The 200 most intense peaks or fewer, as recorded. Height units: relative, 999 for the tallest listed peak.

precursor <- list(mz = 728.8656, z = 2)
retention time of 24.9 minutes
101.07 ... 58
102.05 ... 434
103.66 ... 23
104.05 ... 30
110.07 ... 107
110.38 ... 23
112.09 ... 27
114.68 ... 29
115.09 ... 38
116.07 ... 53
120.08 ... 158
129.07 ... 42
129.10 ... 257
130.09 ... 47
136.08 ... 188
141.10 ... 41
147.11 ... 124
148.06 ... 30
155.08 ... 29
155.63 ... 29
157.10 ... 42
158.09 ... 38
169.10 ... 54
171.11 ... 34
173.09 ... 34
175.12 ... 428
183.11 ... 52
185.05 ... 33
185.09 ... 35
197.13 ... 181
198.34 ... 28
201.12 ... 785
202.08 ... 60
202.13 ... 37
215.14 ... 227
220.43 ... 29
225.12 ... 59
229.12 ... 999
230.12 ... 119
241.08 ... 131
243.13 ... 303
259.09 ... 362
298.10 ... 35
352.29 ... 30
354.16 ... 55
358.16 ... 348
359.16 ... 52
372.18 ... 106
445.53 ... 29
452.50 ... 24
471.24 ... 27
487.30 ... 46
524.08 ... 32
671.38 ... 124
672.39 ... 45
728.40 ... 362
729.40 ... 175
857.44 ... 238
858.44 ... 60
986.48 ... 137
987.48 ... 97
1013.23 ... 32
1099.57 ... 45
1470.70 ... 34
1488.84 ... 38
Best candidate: VEELEEGPSAQLR [almost certain]
Molecular formula: C61H101N17O24; Monoisotopic mass: 1455.7205 Da; Precursor error: -2.7 ppm; Intensity explained: 68%; From protein: Small ribosomal subunit protein bS6 (rpsF, A0A9W6LQQ6); Precursor neutral mass: 1455.717 Da; Residues the ladder does not order: V1-E2, E6-G7, P8-S9, A10-L12
Labelled peaks:
mz,ion
101.07,Q immonium
102.05,E immonium
112.09,R-NH3 immonium
155.08,int(GP)
157.10,int(PS-CO)
158.09,y1-NH3
175.12,y1
185.09,int(PS)
201.12,a2
202.13,a2 M+1
215.14,int(EL-CO)
225.12,int(EL-H2O)
229.12,b2
230.12,b2 M+1
241.08,int(EE-H2O)
243.13,int(EL)
259.09,int(EE)
354.16,int(EEL-H2O)
358.16,b3
359.16,b3 M+1
372.18,int(EEL)
471.24,b4
487.30,y4
671.38,y6
857.44,y8
858.44,y8 M+1
986.48,y9
987.48,y9 M+1
1099.57,y10

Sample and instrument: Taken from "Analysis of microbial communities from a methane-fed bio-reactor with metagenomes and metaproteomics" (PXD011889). The digest was prepared with trypsin. These are HCD spectra acquired on Q Exactive Plus.